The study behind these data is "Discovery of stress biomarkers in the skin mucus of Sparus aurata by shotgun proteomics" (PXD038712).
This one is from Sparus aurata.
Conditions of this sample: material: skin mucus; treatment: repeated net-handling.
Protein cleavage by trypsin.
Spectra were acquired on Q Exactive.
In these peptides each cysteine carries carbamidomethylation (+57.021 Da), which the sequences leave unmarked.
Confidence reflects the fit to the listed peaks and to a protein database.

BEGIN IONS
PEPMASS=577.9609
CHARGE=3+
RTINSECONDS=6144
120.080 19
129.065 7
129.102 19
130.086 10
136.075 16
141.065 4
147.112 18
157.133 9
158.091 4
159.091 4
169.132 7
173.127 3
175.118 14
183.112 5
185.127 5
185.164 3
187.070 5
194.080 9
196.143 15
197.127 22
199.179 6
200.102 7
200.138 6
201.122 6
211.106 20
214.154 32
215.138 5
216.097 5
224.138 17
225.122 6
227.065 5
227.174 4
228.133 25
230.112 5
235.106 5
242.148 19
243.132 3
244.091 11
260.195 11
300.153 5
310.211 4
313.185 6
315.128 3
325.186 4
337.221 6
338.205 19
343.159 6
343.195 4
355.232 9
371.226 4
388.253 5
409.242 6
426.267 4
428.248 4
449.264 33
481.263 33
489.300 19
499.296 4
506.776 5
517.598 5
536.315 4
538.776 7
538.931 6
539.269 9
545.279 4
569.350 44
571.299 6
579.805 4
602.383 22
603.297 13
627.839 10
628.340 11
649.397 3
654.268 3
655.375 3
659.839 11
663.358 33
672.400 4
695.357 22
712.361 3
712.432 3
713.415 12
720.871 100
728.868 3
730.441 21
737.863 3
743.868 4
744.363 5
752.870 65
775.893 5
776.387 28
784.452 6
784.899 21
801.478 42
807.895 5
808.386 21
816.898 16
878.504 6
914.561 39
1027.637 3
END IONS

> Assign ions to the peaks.
  175.12 y1
  481.26 y7++
  538.78 y8++
  603.30 y9++
  659.84 y10++
  695.36 y11++
  752.87 y12++
  816.90 y13++
  228.13 b2
  343.16 b3
  158.09 y1-NH3
  499.30 y4-CH4SO
  628.34 y5-CH4SO
  449.26 y7-CH4SO++
  506.78 y8-CH4SO++
  571.30 y9-CH4SO++
  627.84 y10-CH4SO++
  663.36 y11-CH4SO++
  720.87 y12-CH4SO++
  743.87 y12-H2O++
  744.36 y12-NH3++
  784.90 y13-CH4SO++
  807.90 y13-H2O++
  808.39 y13-NH3++
  211.11 b2-NH3
  200.14 a2
  300.15 DAL internal
  315.13 QDA internal

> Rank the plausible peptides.
VQDALEDLREIQM[Oxidation]R (99%)

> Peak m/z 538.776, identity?
At m/z 538.776: y8++, corresponding to the last 8 residues (DLREIQMR), charge 2+.